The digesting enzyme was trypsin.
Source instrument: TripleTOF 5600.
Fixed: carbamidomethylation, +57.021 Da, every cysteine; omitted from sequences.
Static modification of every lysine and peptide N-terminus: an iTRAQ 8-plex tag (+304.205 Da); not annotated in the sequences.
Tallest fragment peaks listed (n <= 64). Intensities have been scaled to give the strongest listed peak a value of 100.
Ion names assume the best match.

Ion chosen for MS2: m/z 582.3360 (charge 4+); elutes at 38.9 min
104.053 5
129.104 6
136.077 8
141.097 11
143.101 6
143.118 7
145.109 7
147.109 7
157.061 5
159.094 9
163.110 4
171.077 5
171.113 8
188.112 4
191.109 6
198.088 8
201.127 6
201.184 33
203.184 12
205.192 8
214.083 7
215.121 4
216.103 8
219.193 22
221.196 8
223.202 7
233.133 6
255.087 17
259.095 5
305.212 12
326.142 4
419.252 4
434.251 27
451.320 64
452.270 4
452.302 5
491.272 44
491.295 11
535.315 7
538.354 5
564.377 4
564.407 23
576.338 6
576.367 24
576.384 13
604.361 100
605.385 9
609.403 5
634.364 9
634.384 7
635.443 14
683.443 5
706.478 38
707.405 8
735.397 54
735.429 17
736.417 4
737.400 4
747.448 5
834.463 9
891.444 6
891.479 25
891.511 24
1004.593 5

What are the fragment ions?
{"y1 +K": 451.320, "y2 +L": 564.407, "y3 +A": 635.443, "y4 +A": 706.478, "b1 +E": 434.251, "b2 +G": 491.272, "b3 +L": 604.361, "b4 +M": 735.397, "b5 +V": 834.463, "b6 +G": 891.479, "b7 +I": 1004.593, "a3": 576.367, "a4": 707.405, "internal-GL-CO": 143.118, "internal-GL": 171.113, "immonium M": 104.053, "whole tag": 305.212}

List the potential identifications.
{"EGLMVGISSGANTVAALK": "99%"}

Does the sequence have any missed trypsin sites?
Zero.

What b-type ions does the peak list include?
b1, b2, b3, b4, b5, b6 and b7.